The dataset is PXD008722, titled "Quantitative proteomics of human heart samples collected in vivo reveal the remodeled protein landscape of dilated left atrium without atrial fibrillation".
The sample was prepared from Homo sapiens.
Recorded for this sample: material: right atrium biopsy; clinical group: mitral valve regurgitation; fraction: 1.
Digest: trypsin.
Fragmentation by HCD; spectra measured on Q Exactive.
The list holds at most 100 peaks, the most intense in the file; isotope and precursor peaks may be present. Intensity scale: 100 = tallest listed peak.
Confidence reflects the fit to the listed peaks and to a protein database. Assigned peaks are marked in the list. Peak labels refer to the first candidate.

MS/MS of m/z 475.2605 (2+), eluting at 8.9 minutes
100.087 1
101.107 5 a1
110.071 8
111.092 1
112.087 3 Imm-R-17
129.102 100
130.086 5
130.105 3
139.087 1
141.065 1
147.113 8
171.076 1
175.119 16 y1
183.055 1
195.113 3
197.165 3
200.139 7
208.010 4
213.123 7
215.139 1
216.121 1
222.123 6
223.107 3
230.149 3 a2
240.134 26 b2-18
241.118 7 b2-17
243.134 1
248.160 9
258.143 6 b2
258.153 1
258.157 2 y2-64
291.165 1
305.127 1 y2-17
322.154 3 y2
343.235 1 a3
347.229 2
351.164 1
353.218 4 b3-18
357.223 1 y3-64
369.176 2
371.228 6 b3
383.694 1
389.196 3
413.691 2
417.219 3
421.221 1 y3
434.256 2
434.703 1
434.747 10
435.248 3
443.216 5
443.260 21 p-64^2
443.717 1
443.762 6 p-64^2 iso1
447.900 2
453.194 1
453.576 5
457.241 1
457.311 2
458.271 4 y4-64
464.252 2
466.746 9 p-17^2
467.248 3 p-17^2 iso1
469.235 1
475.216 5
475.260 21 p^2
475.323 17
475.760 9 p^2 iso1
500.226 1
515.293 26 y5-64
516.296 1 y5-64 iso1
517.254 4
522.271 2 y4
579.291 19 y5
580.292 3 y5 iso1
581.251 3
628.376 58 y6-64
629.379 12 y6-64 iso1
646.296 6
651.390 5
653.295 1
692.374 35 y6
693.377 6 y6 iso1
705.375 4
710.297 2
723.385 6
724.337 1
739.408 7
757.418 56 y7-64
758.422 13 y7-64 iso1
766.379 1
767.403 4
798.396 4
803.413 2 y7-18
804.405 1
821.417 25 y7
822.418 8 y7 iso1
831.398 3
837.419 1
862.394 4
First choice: KELGTVM[Oxidation]R, 99%
Modifications: oxidation on M7; Molecular formula: C39H72N12O13S; Theoretical neutral mass: 948.5063 Da; Precursor mass error: +0.2 ppm; Explained intensity: 58%; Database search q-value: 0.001; Order not fixed by the main ion series: none